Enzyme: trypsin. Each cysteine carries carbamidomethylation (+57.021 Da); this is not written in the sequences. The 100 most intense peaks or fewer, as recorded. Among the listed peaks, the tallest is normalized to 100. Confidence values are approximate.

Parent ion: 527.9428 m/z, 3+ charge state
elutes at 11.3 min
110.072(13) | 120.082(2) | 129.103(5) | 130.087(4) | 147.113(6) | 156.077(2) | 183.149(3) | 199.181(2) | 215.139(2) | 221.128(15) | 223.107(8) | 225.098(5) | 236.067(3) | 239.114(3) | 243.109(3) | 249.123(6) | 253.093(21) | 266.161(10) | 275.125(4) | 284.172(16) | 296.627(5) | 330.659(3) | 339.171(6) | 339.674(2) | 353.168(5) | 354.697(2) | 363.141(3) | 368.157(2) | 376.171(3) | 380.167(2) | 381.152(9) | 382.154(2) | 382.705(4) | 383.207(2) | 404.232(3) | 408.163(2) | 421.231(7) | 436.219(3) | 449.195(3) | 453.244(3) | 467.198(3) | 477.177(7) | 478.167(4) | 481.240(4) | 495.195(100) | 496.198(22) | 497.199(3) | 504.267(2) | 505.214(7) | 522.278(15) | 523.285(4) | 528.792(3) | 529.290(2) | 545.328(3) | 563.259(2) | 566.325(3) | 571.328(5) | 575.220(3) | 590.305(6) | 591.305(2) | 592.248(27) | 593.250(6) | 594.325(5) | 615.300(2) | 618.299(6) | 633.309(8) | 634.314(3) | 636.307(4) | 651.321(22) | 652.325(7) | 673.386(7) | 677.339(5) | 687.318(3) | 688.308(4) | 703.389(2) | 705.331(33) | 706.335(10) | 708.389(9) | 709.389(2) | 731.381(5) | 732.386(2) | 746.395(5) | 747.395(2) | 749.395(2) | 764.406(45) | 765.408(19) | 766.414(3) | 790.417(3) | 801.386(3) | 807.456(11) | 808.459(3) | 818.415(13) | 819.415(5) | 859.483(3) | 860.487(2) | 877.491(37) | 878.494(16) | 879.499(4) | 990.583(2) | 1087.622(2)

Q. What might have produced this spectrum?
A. DHQNPLILETHHK (almost certain)

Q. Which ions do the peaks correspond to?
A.
immonium H: 110.072
y1-H2O: 129.103
y1-NH3: 130.087
y1: 147.113
a2: 225.098
int(TH): 239.114
int(QN): 243.109
b2: 253.093
y2-H2O: 266.161
int(HH): 275.125
y2: 284.172
b5++: 296.627
b6++: 353.168
b3-H2O: 363.141
int(ETH): 368.157
int(THH): 376.171
int(HQN): 380.167
b3: 381.152
b3 iso1: 382.154
y6++: 382.705
y6++ iso1: 383.207
y3: 421.231
int(QNPL): 453.244
a4: 467.198
b4-NH3: 478.167
int(LETH): 481.240
b4: 495.195
b4 iso1: 496.198
b4 iso2: 497.199
y4-H2O: 504.267
int(ETHH): 505.214
y4: 522.278
y4 iso1: 523.285
b5-NH3: 575.220
b5: 592.248
b5 iso1: 593.250
y5-H2O: 633.309
y5-H2O iso1: 634.314
y5: 651.321
y5 iso1: 652.325
a6: 677.339
b6-H2O: 687.318
b6-NH3: 688.308
b6: 705.331
b6 iso1: 706.335
y6-H2O: 746.395
y6-H2O iso1: 747.395
y6: 764.406
y6 iso1: 765.408
y6 iso2: 766.414
a7: 790.417
b7-NH3: 801.386
b7: 818.415
b7 iso1: 819.415
y7-H2O: 859.483
y7-H2O iso1: 860.487
y7: 877.491
y7 iso1: 878.494
y7 iso2: 879.499
y9: 1087.622

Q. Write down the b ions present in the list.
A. b2, b3, b4, b5, b6 and b7.

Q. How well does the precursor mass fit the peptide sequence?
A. Calculated m/z: 527.9426; error: +0.4 ppm.

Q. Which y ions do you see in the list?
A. y1, y2, y3, y4, y5, y6, y7 and y9.

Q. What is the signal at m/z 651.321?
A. m/z 651.321 corresponds to y5, i.e. the last 5 residues (ETHHK), charge 1+.